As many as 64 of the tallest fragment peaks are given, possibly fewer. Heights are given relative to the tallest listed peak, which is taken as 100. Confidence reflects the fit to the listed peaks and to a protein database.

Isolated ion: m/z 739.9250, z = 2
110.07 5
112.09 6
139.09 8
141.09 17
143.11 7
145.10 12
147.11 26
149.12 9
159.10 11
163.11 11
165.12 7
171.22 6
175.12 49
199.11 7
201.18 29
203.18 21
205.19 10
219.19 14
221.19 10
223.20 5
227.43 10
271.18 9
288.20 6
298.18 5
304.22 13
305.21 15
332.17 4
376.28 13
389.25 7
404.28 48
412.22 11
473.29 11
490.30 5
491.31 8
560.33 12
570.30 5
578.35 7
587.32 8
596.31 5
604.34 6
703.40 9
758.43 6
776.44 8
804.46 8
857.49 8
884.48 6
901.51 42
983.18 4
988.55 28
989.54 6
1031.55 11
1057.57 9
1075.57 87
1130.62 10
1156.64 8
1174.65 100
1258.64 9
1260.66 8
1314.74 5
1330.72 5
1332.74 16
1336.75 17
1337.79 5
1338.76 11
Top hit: [+304.2054]-VSSPTVNTTLR
Confidence in the match: 0.99
Not ruled out: none in contention
Modifications: an iTRAQ 8-plex tag on the N-terminus
Monoisotopic mass: 1477.8407 Da
Mass error: -3.6 ppm
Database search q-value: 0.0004
Order not fixed by the main ion series: none
Fragment annotation: 112.09 [imm. R-17]; 175.12 [y1]; 199.11 [int(PT)]; 271.18 [y2-17]; 288.20 [y2]; 298.18 [int(PTV)]; 376.28 [a1]; 389.25 [y3]; 404.28 [b1]; 412.22 [int(PTVN)]; 473.29 [b2-18]; 490.30 [y4]; 491.31 [b2]; 560.33 [b3-18]; 578.35 [b3]; 587.32 [y5-17]; 604.34 [y5]; 703.40 [y6]; 758.43 [b5-18]; 776.44 [b5]; 804.46 [y7]; 857.49 [b6-18]; 884.48 [y8-17]; 901.51 [y8]; 988.55 [y9]; 989.54 [b7]; 1057.57 [y10-18]; 1075.57 [y10]; 1174.65 [b9-17]

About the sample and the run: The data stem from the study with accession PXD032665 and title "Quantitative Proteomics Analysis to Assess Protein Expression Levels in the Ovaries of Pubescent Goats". The sample was sourced from Capra hircus. Recorded for this sample: strain: Anhui white goat; material: ovary; itraq mix: prepubertal and pubertal ovaries. Digestion enzyme: trypsin. The experiment used Q Exactive HF as its mass spectrometer.